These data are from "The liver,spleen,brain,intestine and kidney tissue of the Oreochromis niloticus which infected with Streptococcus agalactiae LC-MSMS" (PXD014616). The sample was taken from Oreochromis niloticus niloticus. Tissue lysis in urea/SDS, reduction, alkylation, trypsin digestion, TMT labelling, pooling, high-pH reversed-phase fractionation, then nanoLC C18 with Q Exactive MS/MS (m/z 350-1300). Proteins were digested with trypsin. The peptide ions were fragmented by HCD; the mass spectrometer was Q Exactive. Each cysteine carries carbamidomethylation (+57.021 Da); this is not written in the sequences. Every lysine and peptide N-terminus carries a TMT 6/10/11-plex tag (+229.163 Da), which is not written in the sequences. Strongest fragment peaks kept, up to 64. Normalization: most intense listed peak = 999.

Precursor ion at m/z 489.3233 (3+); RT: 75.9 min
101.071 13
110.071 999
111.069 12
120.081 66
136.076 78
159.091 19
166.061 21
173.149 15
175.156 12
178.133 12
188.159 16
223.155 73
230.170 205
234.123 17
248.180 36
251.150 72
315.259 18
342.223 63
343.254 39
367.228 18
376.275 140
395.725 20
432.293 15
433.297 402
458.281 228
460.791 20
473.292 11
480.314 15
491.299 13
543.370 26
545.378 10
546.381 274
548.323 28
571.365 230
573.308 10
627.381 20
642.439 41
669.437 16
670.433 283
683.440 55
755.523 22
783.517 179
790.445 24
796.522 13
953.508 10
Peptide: LDLVLHLGK (99%)
Calculated mass: 1464.9434 Da
Matched intensity: 87%
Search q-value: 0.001
Observed mass: 1464.948 Da
Residues whose order the peaks leave open: none
Matched peaks: 376.275 (y1 +K), 433.297 (y2 +G), 546.381 (y3 +L), 683.440 (y4 +H), 342.223 (y4++), 796.522 (y5 +L), 343.254 (b1 +L), 458.281 (b2 +D), 571.365 (b3 +L), 670.433 (b4 +V), 783.517 (b5 +L), 460.791 (b6++ +H), 315.259 (a1), 543.370 (a3), 642.439 (a4), 755.523 (a5), 223.155 (int(LH-CO)), 251.150 (int(LH)), 110.071 (imm H), 230.170 (intact tag)